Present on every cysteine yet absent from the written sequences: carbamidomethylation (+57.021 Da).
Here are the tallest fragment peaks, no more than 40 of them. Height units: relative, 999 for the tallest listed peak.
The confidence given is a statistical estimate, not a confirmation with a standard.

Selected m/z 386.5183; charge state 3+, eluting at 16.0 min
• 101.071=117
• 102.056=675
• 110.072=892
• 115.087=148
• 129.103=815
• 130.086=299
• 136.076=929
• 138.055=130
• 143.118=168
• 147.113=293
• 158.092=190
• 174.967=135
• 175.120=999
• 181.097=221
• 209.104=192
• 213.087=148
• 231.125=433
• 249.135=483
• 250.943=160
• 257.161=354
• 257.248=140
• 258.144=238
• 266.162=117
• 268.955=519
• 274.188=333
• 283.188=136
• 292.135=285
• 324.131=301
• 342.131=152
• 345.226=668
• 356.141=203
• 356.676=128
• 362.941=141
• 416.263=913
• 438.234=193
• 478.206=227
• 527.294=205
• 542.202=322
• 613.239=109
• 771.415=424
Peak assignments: {"175.120": "y1 +R", "274.188": "y2 +V", "345.226": "y3 +A", "416.263": "y4 +A", "356.141": "b3 +AM[Oxidation]H", "542.202": "b5 +AD", "613.239": "b6 +A", "158.092": "y1-NH3", "257.161": "y2-NH3", "527.294": "y5-H2O", "478.206": "b5-CH4SO", "324.131": "internal HAD", "102.056": "Imm-E", "110.072": "Imm-H"}
Proposed peptide: AM[Oxidation]HADAEAAVR
Confidence: very strong, 99%
PTMs: oxidation on M2
Chemical formula: C46H76N16O17S
Calculated mass: 1156.5295 Da
Precursor error: +3.1 ppm
Intensity explained: 47%
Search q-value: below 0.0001
Neutral mass: 1156.533 Da

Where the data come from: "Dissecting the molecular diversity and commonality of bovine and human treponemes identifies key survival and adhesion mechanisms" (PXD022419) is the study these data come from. Digestion was done with trypsin. Spectra from Q Exactive.